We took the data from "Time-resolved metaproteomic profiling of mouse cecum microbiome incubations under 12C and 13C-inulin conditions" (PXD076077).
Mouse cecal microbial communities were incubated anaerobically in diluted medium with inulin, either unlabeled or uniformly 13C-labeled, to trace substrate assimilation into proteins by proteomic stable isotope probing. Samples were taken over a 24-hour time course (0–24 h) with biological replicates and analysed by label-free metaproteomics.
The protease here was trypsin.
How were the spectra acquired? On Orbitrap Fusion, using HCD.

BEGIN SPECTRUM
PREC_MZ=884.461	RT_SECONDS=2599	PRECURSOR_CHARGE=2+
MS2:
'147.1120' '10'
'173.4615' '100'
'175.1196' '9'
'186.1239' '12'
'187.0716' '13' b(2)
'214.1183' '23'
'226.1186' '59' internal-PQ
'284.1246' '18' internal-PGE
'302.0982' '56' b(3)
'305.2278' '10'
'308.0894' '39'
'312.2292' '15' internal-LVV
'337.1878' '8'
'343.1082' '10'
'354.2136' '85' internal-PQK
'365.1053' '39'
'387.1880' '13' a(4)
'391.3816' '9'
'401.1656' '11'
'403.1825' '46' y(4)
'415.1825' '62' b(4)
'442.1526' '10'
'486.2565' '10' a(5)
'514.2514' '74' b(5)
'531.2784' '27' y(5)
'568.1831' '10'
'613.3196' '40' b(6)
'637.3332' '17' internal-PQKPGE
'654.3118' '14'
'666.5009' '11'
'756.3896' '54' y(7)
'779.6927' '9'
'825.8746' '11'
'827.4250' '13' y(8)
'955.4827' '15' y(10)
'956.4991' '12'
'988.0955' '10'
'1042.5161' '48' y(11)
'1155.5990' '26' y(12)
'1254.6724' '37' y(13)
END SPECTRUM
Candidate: DADLVVISAGAPQKPGET - firm
Modifications: none
Chemical formula: C76H126N20O28
Monoisotopic mass: 1766.9050 Da
Bond coverage: 11 of 17
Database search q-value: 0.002
Measured neutral mass: 1766.907 Da
Termini: one end was not made by the enzyme
Order not fixed by the main ion series: D1-A2, A9-G10, P12-Q13, P15-T18